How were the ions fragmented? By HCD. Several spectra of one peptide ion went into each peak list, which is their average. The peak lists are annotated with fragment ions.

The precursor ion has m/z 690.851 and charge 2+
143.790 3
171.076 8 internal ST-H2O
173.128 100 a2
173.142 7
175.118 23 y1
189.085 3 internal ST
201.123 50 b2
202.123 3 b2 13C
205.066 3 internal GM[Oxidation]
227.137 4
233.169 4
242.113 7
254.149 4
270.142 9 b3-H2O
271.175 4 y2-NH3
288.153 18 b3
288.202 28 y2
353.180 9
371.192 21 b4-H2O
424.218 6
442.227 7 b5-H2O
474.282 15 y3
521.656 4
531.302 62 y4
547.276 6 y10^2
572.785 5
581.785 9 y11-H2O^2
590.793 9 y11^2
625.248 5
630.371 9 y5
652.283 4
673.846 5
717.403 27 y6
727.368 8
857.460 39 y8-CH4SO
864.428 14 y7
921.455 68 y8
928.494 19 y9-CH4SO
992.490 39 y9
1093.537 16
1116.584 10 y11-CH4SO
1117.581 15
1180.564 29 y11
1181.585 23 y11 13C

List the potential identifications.
  SLSTAGM[Oxidation]SVGWIR | very strong

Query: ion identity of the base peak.
The peak at m/z 173.128 belongs to a2, i.e. the first 2 residues (SL), charge 1+, minus CO.

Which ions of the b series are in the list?
b2 and b3.

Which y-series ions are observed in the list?
y1, y2, y3, y4, y5, y6, y7, y8, y9, y10 and y11.

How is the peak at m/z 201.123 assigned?
m/z 201.123 corresponds to b2, i.e. the first 2 residues (SL), charge 1+.